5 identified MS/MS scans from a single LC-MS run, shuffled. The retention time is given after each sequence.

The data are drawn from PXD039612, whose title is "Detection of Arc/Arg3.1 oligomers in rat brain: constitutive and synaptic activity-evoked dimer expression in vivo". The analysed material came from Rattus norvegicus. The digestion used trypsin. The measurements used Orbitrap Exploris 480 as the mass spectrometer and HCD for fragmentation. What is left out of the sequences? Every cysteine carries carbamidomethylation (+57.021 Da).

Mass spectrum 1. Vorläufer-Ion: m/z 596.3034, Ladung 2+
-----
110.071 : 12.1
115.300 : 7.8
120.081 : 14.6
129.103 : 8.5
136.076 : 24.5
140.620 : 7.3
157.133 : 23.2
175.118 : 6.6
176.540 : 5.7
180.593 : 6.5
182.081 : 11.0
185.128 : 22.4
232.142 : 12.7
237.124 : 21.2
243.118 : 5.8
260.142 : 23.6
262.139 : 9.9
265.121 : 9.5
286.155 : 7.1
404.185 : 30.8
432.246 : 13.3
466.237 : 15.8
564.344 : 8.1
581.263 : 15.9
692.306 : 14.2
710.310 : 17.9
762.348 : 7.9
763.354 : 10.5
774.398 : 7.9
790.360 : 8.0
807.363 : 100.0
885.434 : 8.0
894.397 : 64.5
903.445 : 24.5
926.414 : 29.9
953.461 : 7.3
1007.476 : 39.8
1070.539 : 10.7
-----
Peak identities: 175.12 (y1), 466.24 (y3), 581.26 (y4), 710.31 (y5), 807.36 (y6), 404.19 (y6(2+)), 894.40 (y7), 1007.48 (y8), 185.13 (b2), 286.16 (y2-NH3), 692.31 (y5-H2O), 157.13 (a2), 136.08 (imm Y)
ID: ALLSPEDYQR
Assignment confidence: 0.99
Retention time: 44.5 min

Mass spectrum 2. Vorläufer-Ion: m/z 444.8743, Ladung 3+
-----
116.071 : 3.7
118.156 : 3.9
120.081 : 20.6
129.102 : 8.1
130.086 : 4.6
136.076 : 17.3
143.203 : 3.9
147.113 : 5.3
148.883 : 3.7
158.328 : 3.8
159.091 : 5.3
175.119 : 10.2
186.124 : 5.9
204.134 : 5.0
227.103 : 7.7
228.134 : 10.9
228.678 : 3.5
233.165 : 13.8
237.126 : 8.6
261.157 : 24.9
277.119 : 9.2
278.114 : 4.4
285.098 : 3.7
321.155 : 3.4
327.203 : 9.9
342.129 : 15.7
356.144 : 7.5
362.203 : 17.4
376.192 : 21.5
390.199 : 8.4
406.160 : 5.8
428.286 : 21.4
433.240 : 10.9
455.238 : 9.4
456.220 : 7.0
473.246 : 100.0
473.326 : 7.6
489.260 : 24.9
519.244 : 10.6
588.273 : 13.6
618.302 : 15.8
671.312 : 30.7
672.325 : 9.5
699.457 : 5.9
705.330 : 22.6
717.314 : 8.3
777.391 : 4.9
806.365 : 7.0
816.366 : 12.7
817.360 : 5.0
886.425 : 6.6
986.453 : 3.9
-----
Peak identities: 175.12 (y1), 376.19 (y3), 473.25 (y4), 237.13 (y4(2+)), 588.27 (y5), 717.31 (y6), 261.16 (b2), 390.20 (b3), 519.24 (b4), 455.24 (y4-H2O), 456.22 (y4-NH3), 233.17 (a2), 362.20 (a3), 227.10 (internal EP), 277.12 (internal FE), 342.13 (internal PED), 356.14 (internal EEP), 406.16 (internal FEE), 120.08 (imm F)
ID: LFEEPEDPSNR
Assignment confidence: 0.99
Retention time: 36.8 min

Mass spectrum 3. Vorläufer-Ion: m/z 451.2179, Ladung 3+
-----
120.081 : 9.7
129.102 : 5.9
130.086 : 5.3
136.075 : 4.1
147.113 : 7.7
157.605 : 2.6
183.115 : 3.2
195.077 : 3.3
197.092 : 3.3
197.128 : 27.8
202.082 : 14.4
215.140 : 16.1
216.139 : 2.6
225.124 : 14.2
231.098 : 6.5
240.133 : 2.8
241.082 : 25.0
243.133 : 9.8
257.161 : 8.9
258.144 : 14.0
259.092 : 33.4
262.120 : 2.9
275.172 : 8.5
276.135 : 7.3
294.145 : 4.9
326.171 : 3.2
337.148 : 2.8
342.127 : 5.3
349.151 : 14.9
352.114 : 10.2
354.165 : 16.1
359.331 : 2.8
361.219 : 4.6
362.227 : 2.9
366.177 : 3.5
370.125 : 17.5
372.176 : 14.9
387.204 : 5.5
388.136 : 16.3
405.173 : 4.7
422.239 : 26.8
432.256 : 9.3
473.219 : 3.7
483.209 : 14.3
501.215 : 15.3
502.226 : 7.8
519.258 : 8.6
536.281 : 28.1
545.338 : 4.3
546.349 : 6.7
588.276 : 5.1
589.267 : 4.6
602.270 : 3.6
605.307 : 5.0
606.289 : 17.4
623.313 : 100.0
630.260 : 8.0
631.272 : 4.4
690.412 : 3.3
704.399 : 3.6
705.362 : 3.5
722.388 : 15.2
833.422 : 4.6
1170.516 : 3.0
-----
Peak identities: 147.11 (y1), 275.17 (y2), 422.24 (y3), 536.28 (y4), 623.31 (y5), 722.39 (y6), 243.13 (b2), 372.18 (b3), 501.22 (b4), 630.26 (b5), 129.10 (y1-H2O), 130.09 (y1-NH3), 257.16 (y2-H2O), 258.14 (y2-NH3), 519.26 (y4-NH3), 605.31 (y5-H2O), 606.29 (y5-NH3), 705.36 (y6-NH3), 833.42 (y7-H2O), 225.12 (b2-H2O), 354.17 (b3-H2O), 483.21 (b4-H2O), 215.14 (a2), 473.22 (a4), 202.08 (internal SN), 231.10 (internal EE-CO), 241.08 (internal EE-H2O), 259.09 (internal EE), 262.12 (internal NF), 276.14 (internal FQ), 349.15 (internal SNF), 370.13 (internal EEE-H2O), 388.14 (internal EEE), 120.08 (imm F)
ID: ELEEEVSNFQK
Assignment confidence: 0.99
Retention time: 44.1 min

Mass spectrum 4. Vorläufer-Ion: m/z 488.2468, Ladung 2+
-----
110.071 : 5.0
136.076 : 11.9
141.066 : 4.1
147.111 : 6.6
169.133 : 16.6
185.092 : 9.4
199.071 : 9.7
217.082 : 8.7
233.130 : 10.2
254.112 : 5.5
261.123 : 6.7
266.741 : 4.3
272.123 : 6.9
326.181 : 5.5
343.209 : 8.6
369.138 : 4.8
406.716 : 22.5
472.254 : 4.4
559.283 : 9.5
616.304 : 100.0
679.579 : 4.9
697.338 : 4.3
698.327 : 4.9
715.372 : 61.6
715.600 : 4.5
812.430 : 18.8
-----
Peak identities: 343.21 (y3), 472.25 (y4), 559.28 (y5), 616.30 (y6), 715.37 (y7), 812.43 (y8), 406.72 (y8(2+)), 261.12 (b2), 326.18 (y3-NH3), 233.13 (a2), 199.07 (internal SE-H2O), 217.08 (internal SE), 136.08 (imm Y)
ID: YPVGSEPAR
Assignment confidence: 0.99
Retention time: 19.5 min

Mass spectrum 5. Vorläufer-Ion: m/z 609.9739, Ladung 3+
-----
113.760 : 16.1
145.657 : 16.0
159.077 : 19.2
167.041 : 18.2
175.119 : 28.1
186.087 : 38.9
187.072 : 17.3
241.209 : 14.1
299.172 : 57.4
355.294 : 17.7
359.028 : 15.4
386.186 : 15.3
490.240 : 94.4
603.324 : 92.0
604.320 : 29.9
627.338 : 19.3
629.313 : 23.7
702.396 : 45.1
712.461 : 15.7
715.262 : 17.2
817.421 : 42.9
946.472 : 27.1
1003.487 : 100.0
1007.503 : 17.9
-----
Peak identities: 175.12 (y1), 490.24 (y3), 603.32 (y4), 702.40 (y5), 817.42 (y6), 946.47 (y7), 1003.49 (y8), 186.09 (b2), 299.17 (b3), 629.31 (b6), 159.08 (internal GE-CO), 187.07 (internal GE)
ID: GQLICGPVGEDVLWER
Assignment confidence: 0.99
Retention time: 84.9 min